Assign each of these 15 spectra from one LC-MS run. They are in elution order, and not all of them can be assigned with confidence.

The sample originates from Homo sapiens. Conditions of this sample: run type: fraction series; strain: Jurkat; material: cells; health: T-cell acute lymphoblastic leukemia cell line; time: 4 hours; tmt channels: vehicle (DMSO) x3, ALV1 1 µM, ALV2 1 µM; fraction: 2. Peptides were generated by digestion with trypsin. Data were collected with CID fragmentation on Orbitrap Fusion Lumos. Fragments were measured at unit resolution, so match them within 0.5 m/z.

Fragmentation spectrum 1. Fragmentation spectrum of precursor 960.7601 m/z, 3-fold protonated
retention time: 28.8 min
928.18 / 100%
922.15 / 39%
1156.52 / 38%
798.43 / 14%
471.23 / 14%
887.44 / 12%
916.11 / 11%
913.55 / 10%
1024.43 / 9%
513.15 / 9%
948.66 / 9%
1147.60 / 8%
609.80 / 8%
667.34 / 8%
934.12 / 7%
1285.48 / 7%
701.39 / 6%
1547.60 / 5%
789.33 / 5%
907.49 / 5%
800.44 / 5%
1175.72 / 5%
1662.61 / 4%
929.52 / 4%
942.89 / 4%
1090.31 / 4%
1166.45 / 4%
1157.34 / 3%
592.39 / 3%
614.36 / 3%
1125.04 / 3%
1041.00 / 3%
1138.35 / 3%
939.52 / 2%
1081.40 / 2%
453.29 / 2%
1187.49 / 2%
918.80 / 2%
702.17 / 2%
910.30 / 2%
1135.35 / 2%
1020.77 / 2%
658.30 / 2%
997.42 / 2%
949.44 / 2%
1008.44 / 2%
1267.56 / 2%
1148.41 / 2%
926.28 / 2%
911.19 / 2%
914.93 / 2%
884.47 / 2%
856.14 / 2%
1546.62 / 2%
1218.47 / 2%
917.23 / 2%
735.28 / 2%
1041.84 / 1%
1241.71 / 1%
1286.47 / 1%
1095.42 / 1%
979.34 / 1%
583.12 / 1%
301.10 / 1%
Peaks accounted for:
- p-H3PO4^3, 928.18
- y23^2, 1156.52
- y15^2, 798.43
- b3-H3PO4, 471.23
- y9, 887.44
- y10, 1024.43
- y5, 513.15
- b17-H3PO4^2, 948.66
- y23-H2O^2, 1147.60
- y12^2, 609.80
- y13^2, 667.34
- b11, 1285.48
- y7, 701.39
- b13, 1547.60
- y8, 800.44
- b14, 1662.61
- b19^2, 1090.31
- y6, 614.36
- b20-H2O^2, 1125.04
- b18^2, 1041.00
- b19-H2O^2, 1081.40
- b11-H3PO4, 1187.49
- b21-H3PO4^2, 1135.35
- b11+i, 1286.47
Match: [TMT6plex]-ATS[Phospho]PSSSVSGDFDDGHHSVSTPGPSR 95%

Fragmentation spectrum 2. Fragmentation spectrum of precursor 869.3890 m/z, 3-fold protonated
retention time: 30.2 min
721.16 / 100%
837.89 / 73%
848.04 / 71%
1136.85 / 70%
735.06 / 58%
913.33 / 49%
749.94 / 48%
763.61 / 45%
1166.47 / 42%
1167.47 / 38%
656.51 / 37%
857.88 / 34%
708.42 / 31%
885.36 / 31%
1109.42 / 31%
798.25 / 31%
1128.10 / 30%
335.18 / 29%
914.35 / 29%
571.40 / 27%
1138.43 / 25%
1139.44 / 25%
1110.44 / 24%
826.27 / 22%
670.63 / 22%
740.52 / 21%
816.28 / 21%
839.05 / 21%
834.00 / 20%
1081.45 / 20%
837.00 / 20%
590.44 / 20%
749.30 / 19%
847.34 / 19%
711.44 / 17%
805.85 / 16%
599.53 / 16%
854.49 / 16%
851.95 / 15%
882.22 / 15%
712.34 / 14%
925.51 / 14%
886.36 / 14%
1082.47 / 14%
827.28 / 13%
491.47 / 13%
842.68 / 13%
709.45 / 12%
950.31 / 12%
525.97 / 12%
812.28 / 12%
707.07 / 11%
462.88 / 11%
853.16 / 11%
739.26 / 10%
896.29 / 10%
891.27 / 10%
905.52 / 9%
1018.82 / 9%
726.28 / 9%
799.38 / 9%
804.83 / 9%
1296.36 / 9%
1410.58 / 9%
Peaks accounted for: -
Match: no reliable match

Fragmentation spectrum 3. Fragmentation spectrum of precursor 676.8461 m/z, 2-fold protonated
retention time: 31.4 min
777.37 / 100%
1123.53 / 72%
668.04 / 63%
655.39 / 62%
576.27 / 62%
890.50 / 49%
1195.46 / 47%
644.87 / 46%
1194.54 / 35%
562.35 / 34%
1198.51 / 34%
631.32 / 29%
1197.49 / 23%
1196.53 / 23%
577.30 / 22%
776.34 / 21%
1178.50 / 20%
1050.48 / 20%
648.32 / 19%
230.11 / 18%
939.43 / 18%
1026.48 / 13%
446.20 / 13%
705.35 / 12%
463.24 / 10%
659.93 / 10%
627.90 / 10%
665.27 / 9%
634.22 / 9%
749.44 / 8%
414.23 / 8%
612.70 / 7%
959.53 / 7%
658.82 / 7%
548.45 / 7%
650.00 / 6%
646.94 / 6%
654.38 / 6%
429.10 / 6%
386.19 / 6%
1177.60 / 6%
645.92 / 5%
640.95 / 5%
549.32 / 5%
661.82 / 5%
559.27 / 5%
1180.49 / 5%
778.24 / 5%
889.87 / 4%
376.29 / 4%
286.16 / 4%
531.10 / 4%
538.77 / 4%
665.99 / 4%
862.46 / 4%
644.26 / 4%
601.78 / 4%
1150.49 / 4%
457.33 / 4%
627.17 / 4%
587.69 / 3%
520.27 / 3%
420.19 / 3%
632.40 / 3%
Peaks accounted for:
- b5, 777.37
- p-H2O^2, 668.04
- y4, 576.27
- b6, 890.50
- b4-NH3, 631.32
- b3, 577.30
- y6, 776.34
- b8, 1178.50
- b7, 1050.48
- b4, 648.32
- y7, 939.43
- y8, 1026.48
- y3-NH3, 446.20
- y5, 705.35
- y3, 463.24
- a5, 749.44
- b2, 414.23
- a2, 386.19
- b5+i, 778.24
- y2-NH3, 286.16
- a6, 862.46
- b4-NH3+i, 632.40
Match: [TMT6plex]-PSYAEIC[Carbamidomethyl]QR 99%

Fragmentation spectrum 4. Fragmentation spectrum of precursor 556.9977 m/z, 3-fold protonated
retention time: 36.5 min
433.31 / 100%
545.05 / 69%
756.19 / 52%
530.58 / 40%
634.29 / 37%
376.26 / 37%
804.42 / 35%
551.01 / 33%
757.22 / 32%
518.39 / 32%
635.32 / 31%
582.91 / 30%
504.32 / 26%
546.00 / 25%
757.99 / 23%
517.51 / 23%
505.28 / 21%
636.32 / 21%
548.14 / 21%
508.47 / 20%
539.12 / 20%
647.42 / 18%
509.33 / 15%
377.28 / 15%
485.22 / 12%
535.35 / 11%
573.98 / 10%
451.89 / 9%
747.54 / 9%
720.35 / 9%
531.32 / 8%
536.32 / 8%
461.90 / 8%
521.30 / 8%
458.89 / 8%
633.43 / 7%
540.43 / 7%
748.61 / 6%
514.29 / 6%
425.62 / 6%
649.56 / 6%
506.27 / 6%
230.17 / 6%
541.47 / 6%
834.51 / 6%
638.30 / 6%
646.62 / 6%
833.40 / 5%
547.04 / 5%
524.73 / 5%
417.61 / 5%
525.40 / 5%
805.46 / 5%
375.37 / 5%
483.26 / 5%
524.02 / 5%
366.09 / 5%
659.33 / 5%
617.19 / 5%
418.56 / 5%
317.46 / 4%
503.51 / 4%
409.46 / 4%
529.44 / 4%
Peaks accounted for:
- b3^2, 433.31
- y3, 634.29
- y1, 376.26
- y5, 804.42
- p-H2O^3, 551.01
- b5^2, 518.39
- b6^2, 582.91
- b7^2, 647.42
- b6-H2O^2, 573.98
- y4, 747.54
- b4^2, 461.90
- y5+i, 805.46
Match: [TMT6plex]-K[TMT6plex]YN[Deamidated]GLEEK[TMT6plex] 95%

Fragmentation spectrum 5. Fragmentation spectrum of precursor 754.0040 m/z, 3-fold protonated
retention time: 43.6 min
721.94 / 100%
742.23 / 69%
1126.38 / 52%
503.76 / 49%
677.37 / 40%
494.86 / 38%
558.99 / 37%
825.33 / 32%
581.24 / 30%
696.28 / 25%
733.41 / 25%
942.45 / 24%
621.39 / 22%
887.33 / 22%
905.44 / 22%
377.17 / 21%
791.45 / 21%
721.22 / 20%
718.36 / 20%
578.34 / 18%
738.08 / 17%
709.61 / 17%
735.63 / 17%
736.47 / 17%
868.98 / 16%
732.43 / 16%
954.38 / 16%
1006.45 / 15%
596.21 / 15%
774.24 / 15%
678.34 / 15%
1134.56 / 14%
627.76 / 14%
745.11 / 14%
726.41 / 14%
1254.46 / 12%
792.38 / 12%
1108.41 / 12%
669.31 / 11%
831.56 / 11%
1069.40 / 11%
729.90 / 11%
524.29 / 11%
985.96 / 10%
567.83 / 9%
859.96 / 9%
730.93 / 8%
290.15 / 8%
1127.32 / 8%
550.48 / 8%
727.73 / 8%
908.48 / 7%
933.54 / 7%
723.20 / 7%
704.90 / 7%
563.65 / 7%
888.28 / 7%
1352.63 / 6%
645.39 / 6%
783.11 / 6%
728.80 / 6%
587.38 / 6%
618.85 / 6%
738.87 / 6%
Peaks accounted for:
- y10, 1126.38
- b7^2, 503.76
- b4, 677.37
- y7, 825.33
- y5, 581.24
- y6, 696.28
- b15^2, 942.45
- b6, 905.44
- y3, 377.17
- b5, 791.45
- b11^2, 718.36
- b3, 578.34
- y13^2, 735.63
- b14^2, 868.98
- y8, 954.38
- b7, 1006.45
- b9^2, 596.21
- b8, 1134.56
- y11^2, 627.76
- y13-H2O^2, 726.41
- y11, 1254.46
- y10-H2O, 1108.41
- y12-H2O^2, 669.31
- b13-H2O^2, 831.56
- y9, 1069.40
- y4, 524.29
- b16^2, 985.96
- b8^2, 567.83
- b14-H2O^2, 859.96
- y2, 290.15
- y10+i, 1127.32
- b15-H2O^2, 933.54
- y10^2, 563.65
- b9-H2O^2, 587.38
- y11-H2O^2, 618.85
Match: [TMT6plex]-NSFVNNTQGDEEN[Deamidated]GFSDR 99%

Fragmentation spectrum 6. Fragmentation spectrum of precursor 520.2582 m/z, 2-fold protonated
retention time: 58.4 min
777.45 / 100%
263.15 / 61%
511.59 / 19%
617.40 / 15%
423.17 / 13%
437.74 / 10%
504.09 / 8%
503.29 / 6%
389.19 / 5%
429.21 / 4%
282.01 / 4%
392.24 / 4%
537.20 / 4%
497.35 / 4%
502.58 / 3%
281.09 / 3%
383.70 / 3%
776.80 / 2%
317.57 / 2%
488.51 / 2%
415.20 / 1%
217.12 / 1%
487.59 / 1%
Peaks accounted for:
- b5, 777.45
- y2, 263.15
- p-H2O^2, 511.59
- b4, 617.40
- y3, 423.17
- b3, 503.29
- y4, 537.20
Match: [TMT6plex]-SSVNC[Carbamidomethyl]PF 98%

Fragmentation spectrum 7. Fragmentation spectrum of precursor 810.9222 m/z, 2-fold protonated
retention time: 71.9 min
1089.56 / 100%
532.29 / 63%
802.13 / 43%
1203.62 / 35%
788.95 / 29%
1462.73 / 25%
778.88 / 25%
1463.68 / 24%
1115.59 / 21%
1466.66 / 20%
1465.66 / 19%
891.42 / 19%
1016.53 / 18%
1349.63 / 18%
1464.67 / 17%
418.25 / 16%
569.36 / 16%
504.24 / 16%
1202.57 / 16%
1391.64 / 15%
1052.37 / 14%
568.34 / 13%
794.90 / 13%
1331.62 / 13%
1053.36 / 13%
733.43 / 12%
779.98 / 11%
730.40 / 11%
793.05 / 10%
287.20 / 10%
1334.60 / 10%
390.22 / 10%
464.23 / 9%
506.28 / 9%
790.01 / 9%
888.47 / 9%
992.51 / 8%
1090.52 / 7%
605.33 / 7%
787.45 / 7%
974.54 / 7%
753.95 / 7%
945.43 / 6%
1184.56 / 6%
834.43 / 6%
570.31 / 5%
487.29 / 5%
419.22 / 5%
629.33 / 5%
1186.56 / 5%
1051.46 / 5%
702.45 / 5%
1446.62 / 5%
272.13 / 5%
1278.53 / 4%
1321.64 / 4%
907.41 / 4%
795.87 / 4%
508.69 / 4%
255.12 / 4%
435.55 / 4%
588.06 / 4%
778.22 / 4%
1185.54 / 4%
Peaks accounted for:
- y11, 1089.56
- b3, 532.29
- p-H2O^2, 802.13
- y12, 1203.62
- b10, 1115.59
- y9, 891.42
- b9, 1016.53
- b12, 1349.63
- b2, 418.25
- a3, 504.24
- b11, 1202.57
- b12-H2O, 1331.62
- y7, 733.43
- b5, 730.40
- b1, 287.20
- y13, 1334.60
- a2, 390.22
- y4, 506.28
- b7, 888.47
- y10, 992.51
- y11+i, 1090.52
- y5, 605.33
- b6, 787.45
- y10-H2O, 974.54
- b8, 945.43
- b11-H2O, 1184.56
- y8, 834.43
- y3, 419.22
- b4, 629.33
- y12-NH3, 1186.56
- a5, 702.45
- b13, 1446.62
- y2, 272.13
- a12, 1321.64
- y2-NH3, 255.12
Match: [TMT6plex]-GMNPTGTGAVSFPR 99%

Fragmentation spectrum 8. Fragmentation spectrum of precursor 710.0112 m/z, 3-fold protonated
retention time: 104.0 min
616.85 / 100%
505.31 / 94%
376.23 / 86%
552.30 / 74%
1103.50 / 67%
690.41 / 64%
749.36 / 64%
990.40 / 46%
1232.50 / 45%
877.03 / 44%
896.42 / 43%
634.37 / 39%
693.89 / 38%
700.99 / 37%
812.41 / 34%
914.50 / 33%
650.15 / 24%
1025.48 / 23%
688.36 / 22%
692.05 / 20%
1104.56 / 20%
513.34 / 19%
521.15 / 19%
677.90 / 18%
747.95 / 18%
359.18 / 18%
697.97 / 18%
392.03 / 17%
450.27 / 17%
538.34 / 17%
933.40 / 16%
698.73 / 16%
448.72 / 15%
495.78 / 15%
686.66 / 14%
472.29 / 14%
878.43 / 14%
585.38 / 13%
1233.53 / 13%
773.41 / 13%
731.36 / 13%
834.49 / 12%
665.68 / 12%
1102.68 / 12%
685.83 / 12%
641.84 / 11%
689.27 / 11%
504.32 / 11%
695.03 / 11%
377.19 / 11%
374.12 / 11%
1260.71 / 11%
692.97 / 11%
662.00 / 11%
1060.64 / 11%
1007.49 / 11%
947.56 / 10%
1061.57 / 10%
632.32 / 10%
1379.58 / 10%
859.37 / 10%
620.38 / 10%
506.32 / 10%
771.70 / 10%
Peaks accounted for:
- b9^2, 616.85
- y2, 505.31
- y1, 376.23
- b8^2, 552.30
- b8, 1103.50
- b10^2, 690.41
- y4, 749.36
- b7, 990.40
- b9, 1232.50
- b13^2, 877.03
- y5, 896.42
- y3, 634.37
- b12^2, 812.41
- y6, 1025.48
- b8+i, 1104.56
- y6^2, 513.34
- b11^2, 747.95
- b1, 359.18
- b6, 933.40
- y5^2, 448.72
- b7^2, 495.78
- b2, 472.29
- y5-H2O, 878.43
- b9+i, 1233.53
- b5, 773.41
- y4-H2O, 731.36
- y1+i, 377.19
- y6-H2O, 1007.49
- b10, 1379.58
- y2+i, 506.32
Match: [TMT6plex]-ELGS[Formyl]EC[Carbamidomethyl]GIEFDEEK[TMT6plex] 85%

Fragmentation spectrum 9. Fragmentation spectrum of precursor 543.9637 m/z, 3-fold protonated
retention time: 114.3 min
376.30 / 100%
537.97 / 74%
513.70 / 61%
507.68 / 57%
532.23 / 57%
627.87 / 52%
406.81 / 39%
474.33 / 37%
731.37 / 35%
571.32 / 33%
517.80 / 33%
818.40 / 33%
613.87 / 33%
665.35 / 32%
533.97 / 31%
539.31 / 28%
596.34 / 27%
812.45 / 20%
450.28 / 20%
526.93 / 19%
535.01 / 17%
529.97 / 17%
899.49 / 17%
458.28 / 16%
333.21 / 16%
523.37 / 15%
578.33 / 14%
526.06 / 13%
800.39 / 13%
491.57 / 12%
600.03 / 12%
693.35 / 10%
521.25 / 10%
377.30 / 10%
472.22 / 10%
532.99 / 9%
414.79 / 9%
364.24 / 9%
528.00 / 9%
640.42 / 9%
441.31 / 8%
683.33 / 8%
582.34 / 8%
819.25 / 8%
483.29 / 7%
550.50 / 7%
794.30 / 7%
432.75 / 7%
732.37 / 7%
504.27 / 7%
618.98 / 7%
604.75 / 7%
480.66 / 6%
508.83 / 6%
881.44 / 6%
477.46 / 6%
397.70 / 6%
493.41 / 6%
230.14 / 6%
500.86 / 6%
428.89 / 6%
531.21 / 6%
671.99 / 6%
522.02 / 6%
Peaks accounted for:
- y1, 376.30
- p-H2O^3, 537.97
- b9^2, 627.87
- y5^2, 406.81
- b6-H2O^2, 474.33
- b4, 731.37
- b3, 571.32
- b7^2, 517.80
- b5, 818.40
- y4, 665.35
- y2, 539.31
- y3, 596.34
- y5, 812.45
- y6^2, 450.28
- y6, 899.49
- b2, 458.28
- y4^2, 333.21
- b5-H2O, 800.39
- y7-H2O^2 or y2-H2O, 521.25
- y1+i, 377.30
- b5+i, 819.25
- b6^2, 483.29
- b4+i, 732.37
- y6-H2O, 881.44
- y5-H2O^2, 397.70
Match: [TMT6plex]-VELC[Carbamidomethyl]SFS[Dehydrated]GYK[TMT6plex] 85%

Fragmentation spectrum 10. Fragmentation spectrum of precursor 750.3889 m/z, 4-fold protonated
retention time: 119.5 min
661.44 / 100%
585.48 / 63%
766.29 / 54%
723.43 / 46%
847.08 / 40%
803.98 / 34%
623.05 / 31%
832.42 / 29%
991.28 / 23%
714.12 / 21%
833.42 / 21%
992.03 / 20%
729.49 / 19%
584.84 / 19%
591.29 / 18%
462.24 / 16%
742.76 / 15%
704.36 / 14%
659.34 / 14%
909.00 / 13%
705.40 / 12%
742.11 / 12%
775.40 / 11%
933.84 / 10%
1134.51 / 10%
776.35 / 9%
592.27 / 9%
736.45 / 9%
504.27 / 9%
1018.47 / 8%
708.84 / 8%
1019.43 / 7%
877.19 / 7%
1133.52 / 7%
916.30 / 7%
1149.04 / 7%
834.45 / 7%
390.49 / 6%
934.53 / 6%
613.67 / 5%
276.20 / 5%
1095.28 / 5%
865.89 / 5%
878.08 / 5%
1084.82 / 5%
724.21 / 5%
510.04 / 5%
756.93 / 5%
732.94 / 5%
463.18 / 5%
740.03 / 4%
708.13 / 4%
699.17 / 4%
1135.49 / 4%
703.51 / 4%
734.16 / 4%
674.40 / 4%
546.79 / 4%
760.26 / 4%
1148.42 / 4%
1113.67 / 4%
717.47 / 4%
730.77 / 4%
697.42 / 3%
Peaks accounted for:
- b13^3, 661.44
- b14^3, 723.43
- b12^3, 623.05
- y8, 832.42
- b13^2, 991.28
- b6^2, 584.84
- y5, 591.29
- y4, 462.24
- y6, 704.36
- b15^3, 742.11
- y7, 775.40
- b12^2, 933.84
- y5+i, 592.27
- y9, 1018.47
- b11^2, 877.19
- y10, 1133.52
- y2, 276.20
- y4+i, 463.18
- b4, 674.40
Match: [TMT6plex]-YPALHK[TMT6plex]PEN[Deamidated]QDIDWGALEGETR 75%; or [TMT6plex]-YPALHK[TMT6plex]PENQ[Deamidated]DIDWGALEGETR 20%
The site of the modification is ambiguous.

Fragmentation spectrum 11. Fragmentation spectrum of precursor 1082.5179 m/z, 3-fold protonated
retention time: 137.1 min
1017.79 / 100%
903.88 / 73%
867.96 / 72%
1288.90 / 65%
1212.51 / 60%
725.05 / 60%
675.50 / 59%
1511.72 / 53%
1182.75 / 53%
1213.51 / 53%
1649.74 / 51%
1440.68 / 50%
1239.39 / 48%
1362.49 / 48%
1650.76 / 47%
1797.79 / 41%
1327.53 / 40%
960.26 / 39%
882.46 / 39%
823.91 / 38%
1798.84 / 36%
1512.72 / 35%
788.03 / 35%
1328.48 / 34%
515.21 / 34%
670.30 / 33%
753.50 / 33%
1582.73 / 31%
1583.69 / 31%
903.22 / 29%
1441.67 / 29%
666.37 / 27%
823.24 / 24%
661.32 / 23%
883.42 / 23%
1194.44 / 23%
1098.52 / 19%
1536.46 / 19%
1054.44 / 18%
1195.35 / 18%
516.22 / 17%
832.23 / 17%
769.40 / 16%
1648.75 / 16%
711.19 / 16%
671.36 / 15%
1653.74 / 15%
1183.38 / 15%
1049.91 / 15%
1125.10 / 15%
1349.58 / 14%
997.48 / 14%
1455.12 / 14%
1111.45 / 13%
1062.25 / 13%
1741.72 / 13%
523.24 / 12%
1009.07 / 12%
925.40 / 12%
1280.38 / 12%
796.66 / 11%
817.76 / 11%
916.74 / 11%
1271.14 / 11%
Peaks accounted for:
- y19^2 or b18^2, 1017.79
- b16^2, 903.88
- b15^2, 867.96
- b23^2, 1288.90
- b9 or y10, 1212.51
- b11^2, 725.05
- b10^2, 675.50
- y13, 1511.72
- b21^2, 1182.75
- y12, 1440.68
- b22^2, 1239.39
- b24^2, 1362.49
- y17, 1797.79
- y11, 1327.53
- b17^2, 960.26
- y7, 882.46
- y17+i, 1798.84
- y13+i, 1512.72
- y11+i, 1328.48
- y5, 670.30
- b12^2, 753.50
- y14, 1582.73
- y14+i, 1583.69
- y12+i, 1441.67
- y7+i, 883.42
- b9-H2O or y10-H2O, 1194.44
- y9, 1098.52
- b27^2, 1536.46
- b7, 1054.44
- b14^2, 832.23
- y6, 769.40
- y5+i, 671.36
- y15, 1653.74
- b20^2, 1125.10
- b10, 1349.58
- y8, 997.48
- b26^2, 1455.12
- b8, 1111.45
- y4, 523.24
- b6, 925.40
Match: [TMT6plex]-MTNYGEEGTHVGSAAALDNTDLVFGQYR 99%

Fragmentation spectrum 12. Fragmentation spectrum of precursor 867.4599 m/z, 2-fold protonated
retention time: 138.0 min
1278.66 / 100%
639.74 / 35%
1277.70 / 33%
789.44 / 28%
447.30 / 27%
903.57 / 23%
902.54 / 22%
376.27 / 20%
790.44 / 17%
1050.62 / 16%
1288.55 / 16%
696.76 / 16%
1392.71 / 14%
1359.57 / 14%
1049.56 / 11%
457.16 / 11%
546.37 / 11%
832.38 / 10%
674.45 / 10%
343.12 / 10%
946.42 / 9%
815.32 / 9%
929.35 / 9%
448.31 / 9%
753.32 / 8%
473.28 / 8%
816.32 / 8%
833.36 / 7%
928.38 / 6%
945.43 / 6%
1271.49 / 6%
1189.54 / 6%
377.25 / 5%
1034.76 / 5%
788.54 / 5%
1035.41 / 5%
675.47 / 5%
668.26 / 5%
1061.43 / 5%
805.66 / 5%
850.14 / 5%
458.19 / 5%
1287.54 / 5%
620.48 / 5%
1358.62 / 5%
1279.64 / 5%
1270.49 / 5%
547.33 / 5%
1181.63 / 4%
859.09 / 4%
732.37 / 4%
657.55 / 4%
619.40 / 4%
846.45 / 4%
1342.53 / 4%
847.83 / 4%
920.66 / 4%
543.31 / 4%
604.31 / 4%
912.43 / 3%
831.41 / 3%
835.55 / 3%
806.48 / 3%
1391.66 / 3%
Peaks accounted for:
- y9^2, 639.74
- y9, 1277.70
- y5, 789.44
- y2, 447.30
- y6, 902.54
- y1, 376.27
- y5+i, 790.44
- y7, 1049.56
- b4, 457.16
- y3, 546.37
- b7, 832.38
- y4, 674.45
- b3, 343.12
- b7-NH3, 815.32
- y2+i, 448.31
- b7+i, 833.36
- b8-NH3, 928.38
- b8, 945.43
- y1+i, 377.25
- y4+i, 675.47
- b6-NH3, 668.26
- b11, 1287.54
- b12, 1358.62
- b11-NH3, 1270.49
- y3+i, 547.33
- y10, 1391.66
Match: NDLNPMFLDQVAK[TMT6plex] 99%

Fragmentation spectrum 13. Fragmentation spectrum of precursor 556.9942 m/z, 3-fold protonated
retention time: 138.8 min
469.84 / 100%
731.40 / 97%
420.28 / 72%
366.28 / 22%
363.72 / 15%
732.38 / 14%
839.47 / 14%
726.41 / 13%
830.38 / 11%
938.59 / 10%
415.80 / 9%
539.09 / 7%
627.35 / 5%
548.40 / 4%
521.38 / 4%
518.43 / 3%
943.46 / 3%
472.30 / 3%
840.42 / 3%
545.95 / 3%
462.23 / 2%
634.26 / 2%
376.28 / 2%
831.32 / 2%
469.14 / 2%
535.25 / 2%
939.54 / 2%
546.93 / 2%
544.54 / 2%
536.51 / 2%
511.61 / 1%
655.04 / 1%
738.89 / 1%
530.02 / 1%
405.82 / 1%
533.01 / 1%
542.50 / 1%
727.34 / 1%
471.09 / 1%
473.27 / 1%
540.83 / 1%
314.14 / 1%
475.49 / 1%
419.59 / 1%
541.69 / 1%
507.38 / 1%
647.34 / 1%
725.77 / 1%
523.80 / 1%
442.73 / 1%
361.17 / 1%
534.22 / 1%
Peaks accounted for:
- b8^2, 469.84
- y6, 731.40
- b7^2, 420.28
- y6^2, 366.28
- b6^2, 363.72
- y6+i, 732.38
- b7, 839.47
- b6, 726.41
- y7, 830.38
- b8, 938.59
- y7^2, 415.80
- b5, 627.35
- y10-H2O^2, 548.40
- b9^2, 518.43
- y8, 943.46
- y8^2, 472.30
- b7+i, 840.42
- y5, 634.26
- y7+i, 831.32
- b8+i, 939.54
- b6+i, 727.34
Match: [TMT6plex]-PASAAVLVPLC[Carbamidomethyl]SVR 99%

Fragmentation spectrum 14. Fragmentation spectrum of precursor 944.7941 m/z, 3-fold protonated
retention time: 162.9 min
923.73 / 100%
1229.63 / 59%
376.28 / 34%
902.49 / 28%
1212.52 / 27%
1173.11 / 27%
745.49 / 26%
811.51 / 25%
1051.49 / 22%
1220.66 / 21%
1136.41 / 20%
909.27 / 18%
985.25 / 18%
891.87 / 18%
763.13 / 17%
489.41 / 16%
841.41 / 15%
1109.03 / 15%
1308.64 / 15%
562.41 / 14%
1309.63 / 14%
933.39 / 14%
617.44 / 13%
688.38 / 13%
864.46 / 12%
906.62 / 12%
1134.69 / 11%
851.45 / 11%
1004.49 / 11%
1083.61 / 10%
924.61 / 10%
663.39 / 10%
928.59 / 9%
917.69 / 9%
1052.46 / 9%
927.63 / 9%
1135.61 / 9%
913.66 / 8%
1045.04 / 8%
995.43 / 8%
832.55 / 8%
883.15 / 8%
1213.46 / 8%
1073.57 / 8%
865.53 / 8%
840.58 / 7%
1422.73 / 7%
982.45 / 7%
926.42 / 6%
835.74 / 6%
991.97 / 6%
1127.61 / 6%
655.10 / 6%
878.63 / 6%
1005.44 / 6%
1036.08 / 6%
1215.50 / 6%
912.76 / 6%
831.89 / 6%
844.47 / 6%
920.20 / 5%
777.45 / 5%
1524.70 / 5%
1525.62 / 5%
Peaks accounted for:
- y1, 376.28
- b7, 1051.49
- b19^2, 1136.41
- b16^2, 985.25
- y14^2, 891.87
- y11^2, 763.13
- b10, 1308.64
- y2, 562.41
- b10+i, 1309.63
- y5, 864.46
- y3, 663.39
- b7+i, 1052.46
- y6, 995.43
- y5+i, 865.53
- b6-H3PO4, 840.58
- b10^2, 655.10
- y13-H2O^2, 831.89
- y4, 777.45
- y11, 1524.70
- y11+i, 1525.62
Match: [TMT6plex]-SVS[Phospho]IQNITGVGNDENMSNTWK[TMT6plex] 60%; or [TMT6plex]-S[Phospho]VSIQNITGVGNDENMSNTWK[TMT6plex] 15%; or [TMT6plex]-SVSIQNIT[Phospho]GVGNDENMSNTWK[TMT6plex] 10%
The site of the modification is ambiguous.

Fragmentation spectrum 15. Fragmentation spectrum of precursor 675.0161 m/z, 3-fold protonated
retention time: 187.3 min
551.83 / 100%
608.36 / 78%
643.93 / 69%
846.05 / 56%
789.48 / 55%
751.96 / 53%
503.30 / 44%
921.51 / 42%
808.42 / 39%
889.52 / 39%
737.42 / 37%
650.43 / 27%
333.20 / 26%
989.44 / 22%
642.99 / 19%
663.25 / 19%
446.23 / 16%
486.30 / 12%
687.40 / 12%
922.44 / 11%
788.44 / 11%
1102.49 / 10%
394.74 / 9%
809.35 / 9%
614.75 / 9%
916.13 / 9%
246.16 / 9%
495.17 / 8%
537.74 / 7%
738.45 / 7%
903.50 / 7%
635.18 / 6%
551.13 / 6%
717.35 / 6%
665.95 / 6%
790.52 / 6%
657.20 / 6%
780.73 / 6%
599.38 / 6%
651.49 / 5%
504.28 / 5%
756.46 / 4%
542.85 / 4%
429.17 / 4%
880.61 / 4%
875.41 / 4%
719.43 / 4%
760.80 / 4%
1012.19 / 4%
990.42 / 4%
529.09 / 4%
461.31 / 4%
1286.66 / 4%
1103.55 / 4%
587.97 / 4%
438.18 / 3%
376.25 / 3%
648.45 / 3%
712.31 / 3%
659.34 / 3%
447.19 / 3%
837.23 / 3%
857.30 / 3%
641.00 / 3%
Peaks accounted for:
- b9^2, 551.83
- b10^2, 608.36
- b11^2, 643.93
- b15^2, 846.05
- b14^2, 789.48
- b13-H2O^2, 751.96
- y5, 503.30
- y9, 921.51
- y8, 808.42
- b16^2, 889.52
- y7, 737.42
- y6, 650.43
- y3, 333.20
- b8, 989.44
- y4, 446.23
- y5-NH3, 486.30
- b12^2, 687.40
- y9+i, 922.44
- b6, 788.44
- b9, 1102.49
- b6^2, 394.74
- y8+i, 809.35
- b17-H2O^2, 916.13
- y2, 246.16
- y7+i, 738.45
- y9-H2O, 903.50
- b5, 717.35
- b10-H2O^2, 599.38
- y6+i, 651.49
- y5+i, 504.28
- b9-H2O^2, 542.85
- b16-H2O^2, 880.61
- b7, 875.41
- y7-H2O, 719.43
- b13^2, 760.80
- b8+i, 990.42
- y9^2, 461.31
- b11, 1286.66
- b9+i, 1103.55
- y4+i, 447.19
- b7-H2O, 857.30
Match: [TMT6plex]-GDADQ[Deamidated]ASNILASFGLSAR 95%